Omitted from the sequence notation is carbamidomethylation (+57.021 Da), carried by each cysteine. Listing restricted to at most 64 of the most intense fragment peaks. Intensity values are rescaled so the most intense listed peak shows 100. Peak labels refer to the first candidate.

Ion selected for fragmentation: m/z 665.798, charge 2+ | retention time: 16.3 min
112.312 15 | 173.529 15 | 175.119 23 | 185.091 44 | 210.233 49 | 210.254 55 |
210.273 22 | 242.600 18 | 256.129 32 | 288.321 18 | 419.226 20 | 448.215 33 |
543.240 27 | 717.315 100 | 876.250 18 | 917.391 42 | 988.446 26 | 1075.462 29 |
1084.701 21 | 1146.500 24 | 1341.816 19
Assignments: y1 = 175.119 | y4 = 448.215 | y7 = 717.315 | y9 = 917.391 | y11 = 1075.462 | y12 = 1146.500 | b2 = 185.091 | b3 = 256.129 | b6 = 543.240
Match: SPASAEAPGDSGER
Certainty: high
Alternative assignments: n/a
PTMs: none; Molecular formula: C52H83N17O24; Theoretical neutral mass: 1329.5797 Da; Intensity explained: 54%; Bond coverage: 7 of 13; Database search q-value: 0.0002; Protein: Zinc finger protein 511 (ZNF511, Q8NB15); Protein positions: 185-198; Measured neutral mass: 1329.581 Da; Residues the ladder does not order: S1-P2, S4-A5, P8-D10, S11-E13

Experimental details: Material from Homo sapiens was analysed. Digest: trypsin. The mass spectrometer used was LTQ Orbitrap, with HCD as the fragmentation method.